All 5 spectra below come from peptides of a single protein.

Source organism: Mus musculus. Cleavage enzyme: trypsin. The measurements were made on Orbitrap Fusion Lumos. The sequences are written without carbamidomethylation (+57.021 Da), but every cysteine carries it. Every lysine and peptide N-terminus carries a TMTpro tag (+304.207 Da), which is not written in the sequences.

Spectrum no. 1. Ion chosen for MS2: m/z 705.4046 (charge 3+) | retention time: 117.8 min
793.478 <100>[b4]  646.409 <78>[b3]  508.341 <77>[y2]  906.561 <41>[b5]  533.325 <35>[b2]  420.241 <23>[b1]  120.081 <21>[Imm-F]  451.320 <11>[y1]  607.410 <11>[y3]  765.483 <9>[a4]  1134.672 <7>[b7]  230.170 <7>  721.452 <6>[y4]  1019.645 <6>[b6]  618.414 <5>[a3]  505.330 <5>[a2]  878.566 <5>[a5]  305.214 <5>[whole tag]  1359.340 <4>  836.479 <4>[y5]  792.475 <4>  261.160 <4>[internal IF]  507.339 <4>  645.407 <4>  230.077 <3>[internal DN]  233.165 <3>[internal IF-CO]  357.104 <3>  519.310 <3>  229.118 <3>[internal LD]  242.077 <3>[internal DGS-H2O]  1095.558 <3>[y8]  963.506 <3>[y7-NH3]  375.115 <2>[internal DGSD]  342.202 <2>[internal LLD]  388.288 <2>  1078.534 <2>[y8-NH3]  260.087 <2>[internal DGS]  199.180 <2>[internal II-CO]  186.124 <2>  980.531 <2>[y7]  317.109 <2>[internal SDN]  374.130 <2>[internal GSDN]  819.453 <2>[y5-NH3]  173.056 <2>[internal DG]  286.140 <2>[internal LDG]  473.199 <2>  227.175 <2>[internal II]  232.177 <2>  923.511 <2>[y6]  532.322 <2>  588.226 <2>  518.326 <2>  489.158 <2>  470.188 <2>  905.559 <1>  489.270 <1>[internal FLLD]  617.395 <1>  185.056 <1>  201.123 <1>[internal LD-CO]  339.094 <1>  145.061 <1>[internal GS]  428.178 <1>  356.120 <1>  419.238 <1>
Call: DIIFLLDGSDNVGK [confident, 99%]

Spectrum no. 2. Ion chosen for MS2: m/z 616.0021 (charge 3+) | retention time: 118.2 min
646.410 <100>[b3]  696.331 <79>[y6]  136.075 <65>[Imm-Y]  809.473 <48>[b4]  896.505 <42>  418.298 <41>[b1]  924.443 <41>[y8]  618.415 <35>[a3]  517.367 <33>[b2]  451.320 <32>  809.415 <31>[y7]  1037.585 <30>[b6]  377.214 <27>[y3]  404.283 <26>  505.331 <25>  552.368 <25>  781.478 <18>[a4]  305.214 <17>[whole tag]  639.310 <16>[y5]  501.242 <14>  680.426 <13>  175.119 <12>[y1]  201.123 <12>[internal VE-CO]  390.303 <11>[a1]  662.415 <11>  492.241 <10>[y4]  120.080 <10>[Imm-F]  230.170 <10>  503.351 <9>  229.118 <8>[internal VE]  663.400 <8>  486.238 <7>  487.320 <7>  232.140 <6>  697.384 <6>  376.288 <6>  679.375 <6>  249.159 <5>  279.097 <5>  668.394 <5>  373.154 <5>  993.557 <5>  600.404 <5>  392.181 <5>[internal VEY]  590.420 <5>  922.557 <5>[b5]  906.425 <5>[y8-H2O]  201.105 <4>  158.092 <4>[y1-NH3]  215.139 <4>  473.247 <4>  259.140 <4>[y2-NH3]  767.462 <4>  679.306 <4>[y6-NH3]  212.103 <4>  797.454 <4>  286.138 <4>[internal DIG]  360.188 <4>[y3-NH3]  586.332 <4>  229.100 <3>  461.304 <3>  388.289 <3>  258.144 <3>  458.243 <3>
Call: IVEYLDIGFDTTR [confident, 99%]

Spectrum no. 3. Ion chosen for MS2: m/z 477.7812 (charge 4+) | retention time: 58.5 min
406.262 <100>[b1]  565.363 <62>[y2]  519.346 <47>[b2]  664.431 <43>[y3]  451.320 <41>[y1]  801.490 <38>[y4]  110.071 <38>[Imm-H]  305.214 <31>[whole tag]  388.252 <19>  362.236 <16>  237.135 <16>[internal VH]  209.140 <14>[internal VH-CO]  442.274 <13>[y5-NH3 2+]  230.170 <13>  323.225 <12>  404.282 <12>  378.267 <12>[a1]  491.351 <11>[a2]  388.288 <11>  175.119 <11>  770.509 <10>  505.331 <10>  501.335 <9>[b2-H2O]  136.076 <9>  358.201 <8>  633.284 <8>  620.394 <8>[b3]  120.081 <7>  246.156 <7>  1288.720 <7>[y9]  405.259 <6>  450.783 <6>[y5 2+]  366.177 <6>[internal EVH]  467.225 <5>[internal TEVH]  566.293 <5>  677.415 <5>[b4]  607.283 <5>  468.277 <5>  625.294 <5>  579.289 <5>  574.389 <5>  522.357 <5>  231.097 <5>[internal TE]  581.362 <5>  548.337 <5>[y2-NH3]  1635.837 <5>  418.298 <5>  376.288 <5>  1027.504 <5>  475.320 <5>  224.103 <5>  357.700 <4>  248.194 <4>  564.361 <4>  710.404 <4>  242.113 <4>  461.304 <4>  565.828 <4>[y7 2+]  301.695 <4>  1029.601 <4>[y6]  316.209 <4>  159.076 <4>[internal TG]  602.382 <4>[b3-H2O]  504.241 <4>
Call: TLTGTTEVHVNK [confident, 99%]

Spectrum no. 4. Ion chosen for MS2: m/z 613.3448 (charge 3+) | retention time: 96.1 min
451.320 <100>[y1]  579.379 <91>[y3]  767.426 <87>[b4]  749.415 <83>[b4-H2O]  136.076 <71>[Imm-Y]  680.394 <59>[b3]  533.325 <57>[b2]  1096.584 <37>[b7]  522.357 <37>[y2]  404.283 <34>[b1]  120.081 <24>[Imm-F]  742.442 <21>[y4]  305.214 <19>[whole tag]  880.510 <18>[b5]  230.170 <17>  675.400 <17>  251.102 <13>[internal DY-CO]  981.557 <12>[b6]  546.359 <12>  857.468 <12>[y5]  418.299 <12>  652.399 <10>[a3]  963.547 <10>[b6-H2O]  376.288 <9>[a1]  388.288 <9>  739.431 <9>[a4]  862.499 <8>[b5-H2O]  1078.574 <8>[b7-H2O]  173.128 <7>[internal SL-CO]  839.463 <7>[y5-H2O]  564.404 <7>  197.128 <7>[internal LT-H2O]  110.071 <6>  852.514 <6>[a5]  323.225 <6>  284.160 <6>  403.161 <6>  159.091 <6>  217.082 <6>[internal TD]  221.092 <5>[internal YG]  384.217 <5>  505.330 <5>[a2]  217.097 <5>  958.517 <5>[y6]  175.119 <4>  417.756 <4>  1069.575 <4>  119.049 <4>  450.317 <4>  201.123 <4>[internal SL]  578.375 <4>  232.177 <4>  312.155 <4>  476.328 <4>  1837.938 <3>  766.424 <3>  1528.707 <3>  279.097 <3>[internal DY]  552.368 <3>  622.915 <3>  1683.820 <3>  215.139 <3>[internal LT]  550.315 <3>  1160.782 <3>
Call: VEFSLTDYGAK [confident, 99%]

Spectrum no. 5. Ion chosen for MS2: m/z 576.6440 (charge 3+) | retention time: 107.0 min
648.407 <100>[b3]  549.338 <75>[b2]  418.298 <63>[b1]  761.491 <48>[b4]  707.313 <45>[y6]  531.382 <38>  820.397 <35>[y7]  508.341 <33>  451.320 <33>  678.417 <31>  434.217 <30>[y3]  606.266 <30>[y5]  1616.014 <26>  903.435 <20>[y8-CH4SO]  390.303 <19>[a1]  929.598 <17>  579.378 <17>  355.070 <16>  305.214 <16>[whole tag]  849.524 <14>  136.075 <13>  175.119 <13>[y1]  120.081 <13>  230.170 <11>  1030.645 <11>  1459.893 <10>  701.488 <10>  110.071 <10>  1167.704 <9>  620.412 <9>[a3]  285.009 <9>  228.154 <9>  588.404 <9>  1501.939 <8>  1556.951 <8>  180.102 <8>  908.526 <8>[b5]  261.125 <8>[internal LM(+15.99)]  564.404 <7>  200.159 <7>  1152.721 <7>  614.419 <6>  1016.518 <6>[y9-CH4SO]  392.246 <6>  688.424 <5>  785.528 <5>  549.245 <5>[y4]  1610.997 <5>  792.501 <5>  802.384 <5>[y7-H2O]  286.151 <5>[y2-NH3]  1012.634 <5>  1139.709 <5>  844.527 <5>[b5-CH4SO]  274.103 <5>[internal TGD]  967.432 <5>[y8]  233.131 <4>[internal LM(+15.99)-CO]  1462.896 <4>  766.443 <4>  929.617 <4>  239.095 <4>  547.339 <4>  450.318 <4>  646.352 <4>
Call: IMVLM(+15.99)LTGDMQR [confident, 99%]

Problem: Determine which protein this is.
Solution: Collagen alpha-3(VI) chain (Col6a3, E9PWQ3).